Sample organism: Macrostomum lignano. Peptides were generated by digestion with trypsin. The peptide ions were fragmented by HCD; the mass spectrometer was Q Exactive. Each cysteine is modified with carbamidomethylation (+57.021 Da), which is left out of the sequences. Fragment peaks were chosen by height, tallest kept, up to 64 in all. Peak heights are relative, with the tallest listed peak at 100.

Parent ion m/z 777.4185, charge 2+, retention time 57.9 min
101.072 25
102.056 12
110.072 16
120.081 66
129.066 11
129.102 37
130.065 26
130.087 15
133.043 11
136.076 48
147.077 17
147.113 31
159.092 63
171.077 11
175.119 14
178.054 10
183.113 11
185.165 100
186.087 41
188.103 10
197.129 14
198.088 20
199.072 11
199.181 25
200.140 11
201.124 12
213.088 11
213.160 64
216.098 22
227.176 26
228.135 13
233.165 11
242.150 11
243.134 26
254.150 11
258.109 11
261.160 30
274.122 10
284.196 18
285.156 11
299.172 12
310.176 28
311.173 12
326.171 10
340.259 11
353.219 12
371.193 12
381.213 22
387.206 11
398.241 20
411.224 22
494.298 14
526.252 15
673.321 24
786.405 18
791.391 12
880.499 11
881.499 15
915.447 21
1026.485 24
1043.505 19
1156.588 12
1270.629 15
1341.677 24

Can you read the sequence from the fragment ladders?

The precursor's neutral mass is 1552.822 Da, given m/z 777.4185 and charge 2+.

Beginning at water plus a proton (19.018), read the y ions from the C-terminus:
y1 147.113: +128.095 = K
y2 310.176: +163.063 = Y
y3 411.224: +101.048 = T
y4 526.252: +115.028 = D
y5 673.321: +147.069 = F
y6 786.405: +113.084 = L/I
y7 915.447: +129.042 = E
y8 1043.505: +128.058 = Q
y9 1156.588: +113.083 = L/I
y10 1270.629: +114.041 = N
y11 1341.677: +71.048 = A
Delta (MH+ - last y): 212.15 = a gap (could be L/I + V, in either order)

The b ions, taken from the N-terminus, build up from a proton (1.007):
b2 213.160: +212.153 = a gap (could be L/I + V, in either order)
b3 284.196: +71.036 = A
b4 398.241: +114.045 = N
b? 881.499: +483.258 = a stretch that the mass alone does not identify

The steps fix <212.153>ANLQELFDTYK, where a mass stands for residues that they leave open. L is written for L/I.

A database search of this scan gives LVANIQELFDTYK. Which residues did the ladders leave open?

LV accounts for the 212.153 gap (calc. 212.152).
Peptide mass: 1552.814 Da (calculated).

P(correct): 99%
Matched peaks: 101.072 = imm(Q) | 102.056 = imm(E) | 120.081 = imm(F) | 129.102 = y1-H2O | 130.087 = y1-NH3 | 136.076 = imm(Y) | 147.113 = y1 | 185.165 = a2 | 186.087 = internal AN | 200.140 = internal NI-CO | 213.160 = b2 | 228.135 = internal NI | 233.165 = internal LF-CO | 242.150 = internal IQ | 243.134 = internal EL | 258.109 = internal QE | 261.160 = internal LF | 284.196 = b3 | 285.156 = internal VAN | 299.172 = internal ANI | 310.176 = y2 | 371.193 = internal IQE | 381.213 = b4-NH3 | 398.241 = b4 | 411.224 = y3 | 494.298 = b5-NH3 | 526.252 = y4 | 673.321 = y5 | 786.405 = y6 | 881.499 = b8 | 915.447 = y7 | 1026.485 = y8-NH3 | 1043.505 = y8 | 1156.588 = y9 | 1270.629 = y10 | 1341.677 = y11